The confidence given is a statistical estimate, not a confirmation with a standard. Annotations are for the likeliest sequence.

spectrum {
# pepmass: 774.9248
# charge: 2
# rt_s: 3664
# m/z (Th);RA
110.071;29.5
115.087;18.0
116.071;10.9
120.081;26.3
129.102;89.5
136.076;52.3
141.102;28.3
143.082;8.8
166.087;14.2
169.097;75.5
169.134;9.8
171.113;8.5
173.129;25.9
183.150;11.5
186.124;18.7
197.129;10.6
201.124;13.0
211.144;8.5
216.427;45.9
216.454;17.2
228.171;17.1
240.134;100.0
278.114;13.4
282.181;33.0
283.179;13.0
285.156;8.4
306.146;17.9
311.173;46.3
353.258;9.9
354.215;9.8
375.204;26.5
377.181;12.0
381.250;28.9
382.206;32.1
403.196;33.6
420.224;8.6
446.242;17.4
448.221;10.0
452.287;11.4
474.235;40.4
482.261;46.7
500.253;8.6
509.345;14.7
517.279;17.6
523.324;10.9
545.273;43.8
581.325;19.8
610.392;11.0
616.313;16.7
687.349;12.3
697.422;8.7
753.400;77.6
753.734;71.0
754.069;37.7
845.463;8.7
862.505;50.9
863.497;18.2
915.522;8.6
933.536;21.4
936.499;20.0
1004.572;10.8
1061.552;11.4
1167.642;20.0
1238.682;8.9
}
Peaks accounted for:
166.087: y1 +F
482.261: y4 +KTS
581.325: y5 +V
862.505: y8 +PAI
933.536: y9 +A
1004.572: y10 +A
1167.642: y11 +Y
1238.682: y12 +A
143.082: b2 +AA
240.134: b3 +P
311.173: b4 +A
382.206: b5 +A
545.273: b6 +Y
616.313: b7 +A
687.349: b8 +A
915.522: y9-18
115.087: a2
283.179: a4
354.215: a5
517.279: a6
282.181: internal PAI
306.146: internal AAY
377.181: internal AAYA
381.250: internal PAIV
403.196: internal PAAY
474.235: internal PAAYA
509.345: internal PAIVK
610.392: internal PAIVKT
120.081: immonium F
136.076: immonium Y
Leading candidate: AAPAAYAAPAIVKTSF, 99%
Elemental formula: C73H113N17O20
Precursor error: +0.2 ppm
Bonds covered: 10 of 15
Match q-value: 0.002
Observed mass: 1547.835 Da

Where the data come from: Sample origin: Hermetia illucens. Sample details: material: whole larvae; time: fifth-instar larvae, 24 h after challenge; treatment: untreated control; extract: 8 M urea lysate, ultrafiltration filtrate (peptides). Note that the peptides were measured with no protease digestion. Fragmentation by HCD; spectra measured on Q Exactive HF-X.